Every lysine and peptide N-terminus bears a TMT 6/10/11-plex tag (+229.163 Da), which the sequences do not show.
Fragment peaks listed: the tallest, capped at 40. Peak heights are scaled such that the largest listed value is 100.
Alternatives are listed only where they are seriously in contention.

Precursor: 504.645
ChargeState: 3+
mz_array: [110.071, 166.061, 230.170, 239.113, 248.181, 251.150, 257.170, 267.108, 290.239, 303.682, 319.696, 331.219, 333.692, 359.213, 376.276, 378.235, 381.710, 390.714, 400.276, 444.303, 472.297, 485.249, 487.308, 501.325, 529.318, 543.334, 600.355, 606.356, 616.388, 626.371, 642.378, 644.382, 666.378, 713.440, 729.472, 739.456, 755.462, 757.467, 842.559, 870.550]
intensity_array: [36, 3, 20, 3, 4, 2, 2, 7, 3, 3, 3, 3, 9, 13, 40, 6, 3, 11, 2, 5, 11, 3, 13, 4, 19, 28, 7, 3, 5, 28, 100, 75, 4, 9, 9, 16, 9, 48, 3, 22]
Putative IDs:
- EIATLIHEK (confidence 0.99)
Modified residues: only the fixed ones
Molecular formula: C63[13C]8H120N14[15N]2O19
Calculated monoisotopic mass: 1510.9125 Da
Bonds covered: 7 of 8
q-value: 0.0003
From protein: DnaJ homolog subfamily C member 10 (DNAJC10, A0A8C0TIY9)
Observed mass: 1510.913 Da
Order not fixed by the main ion series: H7-E8
Identified fragments:
y3 642.378
b4 644.382
b5 757.467
y1 376.276
imm H 110.071
b4-H2O 626.371
b3 543.334
b6 870.550
cleaved tag 230.170
b5-H2O 739.456
b1 359.213
y2-H2O 487.308
b2 472.297
y4 755.462
a5 729.472
int(HE) 267.108
y4++ 378.235
a4 616.388
a2 444.303
a1 331.219
int(HE-CO) 239.113
a6 842.559
int(IH) 251.150

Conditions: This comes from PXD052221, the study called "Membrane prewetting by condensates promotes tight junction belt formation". Organism of origin: Canis lupus familiaris. Conditions of this sample: strain: MDCK-II. The proteins had been digested by trypsin. The measurements were made on Orbitrap Fusion Lumos.